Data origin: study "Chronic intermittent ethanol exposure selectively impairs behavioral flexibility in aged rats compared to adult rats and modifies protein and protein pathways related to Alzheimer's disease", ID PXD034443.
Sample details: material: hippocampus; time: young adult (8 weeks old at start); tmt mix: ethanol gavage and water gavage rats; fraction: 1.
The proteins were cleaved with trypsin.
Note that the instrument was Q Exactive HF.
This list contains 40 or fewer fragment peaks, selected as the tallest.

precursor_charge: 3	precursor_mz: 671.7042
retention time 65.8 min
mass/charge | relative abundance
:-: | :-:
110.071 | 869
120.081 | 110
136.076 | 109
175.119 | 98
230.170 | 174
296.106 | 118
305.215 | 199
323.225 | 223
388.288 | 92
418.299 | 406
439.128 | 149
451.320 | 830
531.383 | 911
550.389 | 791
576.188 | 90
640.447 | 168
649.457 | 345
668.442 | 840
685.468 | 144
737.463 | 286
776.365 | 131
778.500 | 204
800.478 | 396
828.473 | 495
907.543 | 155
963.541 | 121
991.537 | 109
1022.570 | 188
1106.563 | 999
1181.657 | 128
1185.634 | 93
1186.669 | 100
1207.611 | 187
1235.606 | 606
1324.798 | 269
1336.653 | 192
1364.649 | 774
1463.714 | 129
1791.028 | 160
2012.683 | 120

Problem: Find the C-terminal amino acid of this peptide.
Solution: Lysine (K).

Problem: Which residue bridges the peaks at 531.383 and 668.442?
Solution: The step is 137.059; histidine (H) has residue mass 137.059 and matches it.

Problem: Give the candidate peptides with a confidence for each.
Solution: [TMTpro]-LIHC[Carbamidomethyl]YDEEVVK[TMTpro]
Chance of being right: 99%

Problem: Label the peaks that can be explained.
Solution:
110.071  imm H
136.076  imm Y
305.215  intact tag
418.299  b1
439.128  int. C[Carbamidomethyl]YD
451.320  y1
531.383  b2
550.389  y2
576.188  int. HC[Carbamidomethyl]YD
640.447  a3
649.457  y3
668.442  b3
778.500  y4
800.478  a4
828.473  b4
907.543  y5
963.541  a5
991.537  b5
1022.570  y6
1106.563  b6
1185.634  y7
1207.611  a7
1235.606  b7
1336.653  a8
1364.649  b8
1463.714  b9

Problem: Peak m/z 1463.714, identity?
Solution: That peak, m/z 1463.714, is b9: the first 9 residues (LIHCYDEEV), charge 1+.